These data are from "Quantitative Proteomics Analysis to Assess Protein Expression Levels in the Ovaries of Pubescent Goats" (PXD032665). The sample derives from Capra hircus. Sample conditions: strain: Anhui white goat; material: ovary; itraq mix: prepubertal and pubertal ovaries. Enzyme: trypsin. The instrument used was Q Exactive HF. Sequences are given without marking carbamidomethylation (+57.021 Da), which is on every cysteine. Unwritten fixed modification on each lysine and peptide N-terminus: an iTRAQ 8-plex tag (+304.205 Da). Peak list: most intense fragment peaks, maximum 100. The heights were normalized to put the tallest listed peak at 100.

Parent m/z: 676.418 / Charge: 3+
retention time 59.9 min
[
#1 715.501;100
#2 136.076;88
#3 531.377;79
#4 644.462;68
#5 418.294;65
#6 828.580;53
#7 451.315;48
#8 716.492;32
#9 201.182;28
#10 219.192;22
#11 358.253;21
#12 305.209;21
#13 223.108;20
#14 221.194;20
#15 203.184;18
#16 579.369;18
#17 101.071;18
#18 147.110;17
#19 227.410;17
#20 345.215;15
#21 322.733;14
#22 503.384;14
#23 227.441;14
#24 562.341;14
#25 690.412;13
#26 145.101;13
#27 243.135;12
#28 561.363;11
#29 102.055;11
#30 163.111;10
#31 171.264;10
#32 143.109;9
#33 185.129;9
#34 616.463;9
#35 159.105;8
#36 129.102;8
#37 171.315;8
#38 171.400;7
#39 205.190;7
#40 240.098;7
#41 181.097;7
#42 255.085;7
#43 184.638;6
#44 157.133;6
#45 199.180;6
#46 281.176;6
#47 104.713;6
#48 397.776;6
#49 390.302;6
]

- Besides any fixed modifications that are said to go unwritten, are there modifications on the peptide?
  No, nothing to report.

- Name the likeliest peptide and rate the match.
  LLIALLESYQQK (very high, 99%)

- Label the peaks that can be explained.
  715.501 = b4, 136.076 = Y immonium, 531.377 = b2, 644.462 = b3, 418.294 = b1, 828.580 = b5, 451.315 = y1, 305.209 = tag ion, 579.369 = y2, 101.071 = Q immonium, 503.384 = a2, 562.341 = y2-NH3, 561.363 = y2-H2O, 102.055 = E immonium, 185.129 = internal-IA, 616.463 = a3, 157.133 = internal-IA-CO, 390.302 = a1